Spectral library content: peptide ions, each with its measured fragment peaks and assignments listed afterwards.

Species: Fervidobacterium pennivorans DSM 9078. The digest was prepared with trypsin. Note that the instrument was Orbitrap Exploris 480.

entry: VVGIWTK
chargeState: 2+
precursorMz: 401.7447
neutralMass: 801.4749
mz_array: [120.081, 123.117, 129.066, 129.102, 130.065, 130.086, 131.081, 132.081, 136.076, 141.102, 143.118, 147.112, 157.133, 158.092, 159.077, 159.091, 169.096, 169.133, 170.060, 171.113, 171.149, 171.168, 175.119, 177.103, 185.093, 186.123, 187.088, 187.108, 197.129, 199.144, 199.181, 200.140, 202.107, 203.104, 204.134, 215.103, 215.139, 225.124, 226.534, 226.565, 227.175, 230.150, 248.161, 251.107, 260.138, 268.140, 271.122, 271.177, 282.143, 285.166, 288.134, 288.203, 337.709, 357.192, 358.204, 366.249, 367.673, 373.196, 375.688, 376.179, 381.225, 384.261, 384.689, 390.214, 416.227, 417.216, 418.993, 428.266, 434.241, 482.253, 496.248, 513.281, 586.354, 604.343, 610.291, 627.319, 703.413, 768.374, 785.401]
intensity_array: [42, 3, 3, 52, 34, 13, 4, 5, 17, 5, 9, 28, 3, 4, 5, 91, 4, 3, 9, 6, 100, 5, 57, 4, 4, 6, 5, 16, 9, 21, 9, 4, 6, 4, 28, 3, 9, 4, 15, 29, 5, 7, 28, 3, 6, 8, 4, 9, 4, 4, 8, 9, 4, 9, 3, 6, 2, 3, 4, 9, 3, 5, 5, 16, 3, 3, 7, 3, 28, 4, 6, 14, 7, 53, 12, 8, 23, 4, 4]
ann: [null, null, null, "y1-H2O", null, "y1-NH3", null, null, null, null, null, "y1", null, null, null, "imm W", null, null, null, null, "a2", null, null, null, null, null, null, null, null, "b2", null, null, null, null, null, null, null, null, null, null, null, "y2-H2O", "y2", null, null, null, null, null, null, null, null, null, null, "int GIW", null, null, null, null, null, null, null, null, null, null, "y3-H2O", "y3-NH3", null, null, "y3", null, null, null, null, "y5", null, null, "y6", null, null]
ID confidence: 0.98

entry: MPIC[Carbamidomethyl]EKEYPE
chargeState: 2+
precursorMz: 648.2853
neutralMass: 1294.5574
mz_array: [120.081, 129.102, 130.086, 133.042, 136.076, 147.113, 148.060, 157.134, 175.120, 181.097, 183.149, 185.128, 187.071, 200.139, 201.105, 211.144, 215.139, 218.150, 226.553, 227.103, 229.098, 233.128, 240.134, 245.113, 247.075, 258.145, 261.123, 263.106, 265.102, 274.123, 276.155, 290.081, 300.155, 318.111, 342.185, 349.190, 355.198, 369.180, 371.180, 387.192, 389.148, 403.207, 408.176, 418.174, 421.208, 426.235, 431.196, 446.715, 459.188, 460.713, 464.217, 474.237, 486.297, 495.238, 500.216, 502.225, 503.245, 509.236, 526.232, 529.206, 532.248, 547.217, 550.256, 560.761, 582.766, 585.311, 604.299, 614.294, 621.336, 628.309, 630.324, 631.329, 632.302, 642.278, 660.298, 665.309, 682.285, 692.275, 710.280, 739.344, 757.355, 759.354, 794.352, 795.365, 807.342, 823.365, 854.410, 870.384, 888.392, 890.387, 892.422, 902.405, 920.418, 954.385, 961.422, 1023.459, 1051.456, 1067.468, 1164.516, 1165.544]
intensity_array: [10, 17, 3, 2, 13, 11, 2, 6, 2, 3, 22, 4, 2, 3, 10, 9, 2, 16, 6, 3, 8, 3, 4, 100, 4, 3, 5, 5, 2, 2, 2, 6, 32, 5, 12, 14, 5, 2, 7, 2, 10, 4, 6, 4, 2, 2, 8, 2, 2, 2, 17, 4, 4, 3, 5, 6, 3, 2, 2, 4, 3, 7, 5, 2, 10, 3, 2, 2, 8, 5, 2, 6, 3, 2, 4, 3, 4, 2, 16, 5, 7, 4, 3, 4, 2, 9, 2, 6, 9, 4, 5, 2, 19, 14, 3, 3, 10, 6, 3, 2]
ann: [null, null, null, "imm C(cam)", "imm Y", null, "y1", null, null, null, null, null, null, null, "a2", null, null, null, null, "y2-H2O", "b2", null, null, "y2", null, null, null, null, null, null, null, null, null, null, "b3", null, null, null, "b6-H2O++", null, null, null, "y3", "int C[Carbamidomethyl]EK", "int KEY", null, null, null, null, null, null, null, null, null, "int PIC[Carbamidomethyl]E", null, null, null, "b8++", null, null, "int C[Carbamidomethyl]EKE", null, null, "y9++", null, null, null, null, "int PIC[Carbamidomethyl]EK", null, null, null, null, null, "y5", null, null, null, null, "int PIC[Carbamidomethyl]EKE", "b6", "y6", null, null, null, null, "b7-H2O", "b7", null, null, null, null, "y7", null, "a8", "b8", "y8", "y9", null]
ID confidence: 0.99

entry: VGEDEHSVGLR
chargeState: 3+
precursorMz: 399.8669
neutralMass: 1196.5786
mz_array: [120.081, 127.087, 129.055, 129.102, 130.086, 131.866, 134.993, 136.076, 141.066, 143.118, 147.113, 157.096, 157.134, 158.093, 159.076, 171.113, 175.090, 175.119, 187.071, 197.129, 199.180, 203.085, 207.112, 210.026, 212.020, 212.043, 215.139, 222.656, 226.118, 226.537, 226.568, 227.176, 228.134, 235.107, 235.136, 236.655, 239.150, 243.134, 244.129, 245.077, 249.098, 256.176, 262.140, 264.143, 267.109, 269.125, 274.068, 286.151, 287.134, 288.202, 302.098, 306.145, 314.143, 314.649, 318.111, 325.688, 334.694, 336.130, 343.723, 345.224, 354.142, 366.148, 371.243, 375.174, 381.223, 382.216, 385.255, 390.211, 393.179, 403.245, 418.996, 444.295, 447.727, 456.729, 464.217, 481.176, 512.244, 521.249, 531.324, 540.204, 540.757, 549.763, 556.319, 568.199, 573.345, 587.333, 589.333, 613.295, 627.280, 629.272, 651.363, 668.384, 698.318, 912.456]
intensity_array: [7, 3, 3, 45, 12, 2, 2, 62, 4, 100, 26, 4, 12, 6, 7, 52, 3, 39, 9, 3, 9, 4, 21, 7, 3, 2, 5, 3, 7, 18, 20, 4, 2, 39, 3, 2, 4, 5, 10, 3, 3, 4, 47, 2, 4, 5, 2, 7, 5, 3, 6, 24, 4, 2, 7, 4, 12, 3, 5, 9, 3, 4, 2, 3, 10, 4, 8, 9, 39, 9, 3, 8, 5, 8, 42, 8, 3, 3, 28, 4, 5, 28, 3, 4, 3, 3, 3, 3, 71, 13, 2, 14, 61, 9]
ann: [null, null, null, "a2", null, null, null, null, null, null, null, "b2", null, "y1-NH3", null, null, null, "y1", null, null, null, null, null, null, null, null, null, null, "int SVG-H2O", null, null, null, null, null, null, null, null, null, "int SVG", null, null, null, null, null, null, null, null, null, null, "y2", "int GED", null, null, null, null, "y6-H2O++", "y6++", "int EHS-H2O", null, "y3", "int EHS", null, null, null, null, null, null, "y7-H2O++", null, null, null, "y4", "y8-H2O++", "y8++", null, null, "b10++", "y9++", "y5", null, "y10-H2O++", "y10++", null, null, null, null, null, null, null, null, "y6-NH3", "y6", null, "y8"]
ID confidence: 0.99

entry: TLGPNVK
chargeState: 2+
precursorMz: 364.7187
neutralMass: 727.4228
mz_array: [120.081, 127.087, 129.066, 129.102, 129.113, 130.065, 130.086, 133.043, 133.061, 136.075, 142.122, 143.118, 147.076, 147.112, 155.082, 169.134, 171.113, 173.128, 175.119, 179.049, 186.124, 187.144, 197.128, 199.109, 201.123, 212.103, 213.124, 215.138, 226.538, 226.570, 229.142, 233.167, 234.144, 240.101, 240.134, 241.130, 246.127, 246.180, 249.124, 249.158, 269.124, 276.101, 288.202, 303.208, 311.172, 314.194, 314.673, 320.174, 323.171, 340.197, 343.197, 348.156, 351.165, 360.226, 368.191, 384.224, 393.550, 398.203, 416.294, 425.261, 457.277, 461.253, 476.221, 479.260, 481.279, 485.275, 490.575, 496.289, 497.279, 514.298, 525.786, 531.285, 553.357, 555.283, 556.279, 589.813, 615.347, 627.386, 628.382, 682.397]
intensity_array: [29, 4, 1, 16, 1, 1, 4, 1, 4, 8, 2, 8, 1, 6, 3, 2, 3, 1, 5, 2, 2, 100, 1, 1, 1, 4, 1, 9, 9, 7, 2, 1, 1, 1, 2, 2, 3, 5, 3, 2, 10, 2, 1, 1, 2, 1, 2, 1, 3, 15, 2, 1, 3, 2, 8, 1, 1, 1, 1, 1, 7, 3, 1, 1, 1, 1, 1, 3, 1, 54, 2, 2, 3, 1, 1, 1, 2, 7, 2, 3]
ann: [null, "int GP-CO", null, "y1-H2O", null, null, "y1-NH3", null, null, null, null, "int LG-CO", null, "y1", "int GP", null, "int LG", null, null, null, null, "a2", "b2-H2O", null, null, "int PN", null, "b2", null, null, "y4++", null, null, null, null, null, null, "y2", null, null, "int GPN", null, null, null, "int PNV", "y6++", null, null, null, null, "y3-NH3", null, null, "y3", "int GPNV", null, null, null, null, null, "y4", null, null, null, null, null, null, null, null, "y5", null, null, null, null, null, null, null, "y6", null, null]
ID confidence: 0.99

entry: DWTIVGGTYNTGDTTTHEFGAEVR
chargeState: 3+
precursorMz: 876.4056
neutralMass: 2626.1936
mz_array: [129.102, 130.065, 132.081, 136.076, 143.045, 159.092, 169.134, 175.119, 185.164, 187.087, 187.144, 197.128, 213.160, 215.139, 216.098, 226.536, 226.568, 229.155, 231.112, 237.126, 249.124, 256.094, 268.093, 274.120, 274.187, 275.120, 278.115, 284.103, 286.104, 288.136, 297.156, 302.114, 304.125, 333.157, 351.166, 357.156, 359.135, 361.151, 375.165, 379.160, 385.150, 403.162, 403.228, 429.232, 470.240, 472.732, 484.217, 498.235, 502.225, 516.245, 531.290, 559.228, 576.240, 594.262, 615.305, 624.309, 678.357, 710.334, 710.823, 760.852, 807.400, 808.870, 809.367, 817.874, 890.397, 899.408, 941.419, 944.458, 949.930, 969.434, 976.431, 978.441, 989.424, 989.941, 997.945, 998.445, 1006.950, 1038.972, 1045.504, 1047.500, 1047.978, 1056.493, 1113.021, 1146.552, 1163.548, 1206.495, 1247.603, 1335.547, 1355.673, 1362.645, 1363.620, 1401.656, 1402.632, 1419.654, 1502.676, 1520.692, 1522.683, 1617.715, 1634.753, 1797.811]
intensity_array: [5, 32, 6, 23, 9, 7, 5, 18, 6, 7, 24, 7, 5, 21, 15, 23, 27, 5, 4, 4, 5, 4, 30, 43, 33, 6, 6, 14, 26, 4, 4, 65, 4, 5, 4, 7, 7, 6, 4, 6, 100, 75, 7, 4, 8, 4, 7, 53, 4, 12, 25, 4, 4, 4, 6, 6, 36, 10, 9, 17, 31, 6, 10, 21, 5, 22, 4, 41, 11, 6, 4, 20, 9, 5, 19, 31, 78, 10, 28, 16, 24, 53, 8, 26, 4, 4, 36, 4, 4, 13, 10, 4, 4, 50, 4, 27, 10, 6, 21, 4]
ann: [null, null, null, "imm Y", null, "imm W", null, "y1", "int IV-CO", null, "int TI-CO", "int TI-H2O", "int IV", "int TI", "int NT", null, null, null, null, null, null, null, null, "a2", "y2", null, "int YN", "b2-H2O", null, "int WT", null, "b2", null, null, null, null, null, "int TYN-H2O", "a3", "int TYN", "b3-H2O", "b3", "y3", null, null, "y8++", null, "b4-H2O", null, "b4", "y5", null, null, null, "b5", "y11++", "y6", "y13++", null, "y14++", "y7", "y15-H2O++", "y15-NH3++", "y15++", "y16-H2O++", "y16++", "y17-NH3++", "y8", "y17++", "y18-H2O++", null, "y18++", null, null, "y19-H2O++", "y19-NH3++", "y19++", null, "y9", null, "y20-NH3++", "y20++", "y21++", "y10", "y22++", null, "y11", null, null, "y12", null, "y13-H2O", "y13-NH3", "y13", "y14-H2O", "y14", null, "y15-NH3", "y15", "y16"]
ID confidence: 0.99